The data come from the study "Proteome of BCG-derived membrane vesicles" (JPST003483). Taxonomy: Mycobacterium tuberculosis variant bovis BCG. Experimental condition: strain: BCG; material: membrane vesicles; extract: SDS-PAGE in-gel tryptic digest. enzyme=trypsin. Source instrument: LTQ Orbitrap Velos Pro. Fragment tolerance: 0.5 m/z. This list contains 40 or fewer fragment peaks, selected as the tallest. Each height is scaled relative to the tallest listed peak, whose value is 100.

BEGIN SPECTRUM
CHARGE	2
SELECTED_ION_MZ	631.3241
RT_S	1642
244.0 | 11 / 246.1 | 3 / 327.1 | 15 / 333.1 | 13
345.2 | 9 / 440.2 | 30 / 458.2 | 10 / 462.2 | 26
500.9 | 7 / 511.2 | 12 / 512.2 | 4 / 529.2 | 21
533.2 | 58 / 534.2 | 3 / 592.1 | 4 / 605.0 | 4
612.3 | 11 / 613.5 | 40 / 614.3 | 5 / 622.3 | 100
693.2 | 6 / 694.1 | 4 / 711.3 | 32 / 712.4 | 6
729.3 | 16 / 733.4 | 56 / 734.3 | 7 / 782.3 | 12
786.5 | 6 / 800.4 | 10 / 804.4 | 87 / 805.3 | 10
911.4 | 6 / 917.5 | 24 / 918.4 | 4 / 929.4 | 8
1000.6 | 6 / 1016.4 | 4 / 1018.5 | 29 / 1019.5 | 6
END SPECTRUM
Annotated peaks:
| m/z | ion |
|---|---|
| 246.1 | y2 |
| 333.1 | y3 |
| 462.2 | y4 |
| 533.2 | y5 |
| 733.4 | y7 |
| 804.4 | y8 |
| 917.5 | y9 |
| 1018.5 | y10 |
| 244.0 | b2 |
| 345.2 | b3 |
| 458.2 | b4 |
| 529.2 | b5 |
| 729.3 | b7 |
| 800.4 | b8 |
| 929.4 | b9 |
| 1016.4 | b10 |
| 786.5 | y8-H2O |
| 1000.6 | y10-H2O |
| 500.9 | y10-H2O²⁺ |
| 327.1 | b3-H2O |
| 440.2 | b4-H2O |
| 511.2 | b5-H2O |
| 612.3 | b6-H2O |
| 711.3 | b7-H2O |
| 782.3 | b8-H2O |
| 911.4 | b9-H2O |
| 622.3 | p-H2O²⁺ |
| 534.2 | y5+i |
| 734.3 | y7+i |
| 805.3 | y8+i |
| 918.4 | y9+i |
| 1019.5 | y10+i |
ID: DQTLATVAESAR
How sure: almost certain
Theoretical neutral mass: 1260.6310 Da; Error: +2.1 ppm; Matched intensity: 90%; Bonds covered: 8 of 11; From protein: Probable arabinosyltransferase A (embA, P9WNL9); Position in protein: 473-484; Neutral mass: 1260.634 Da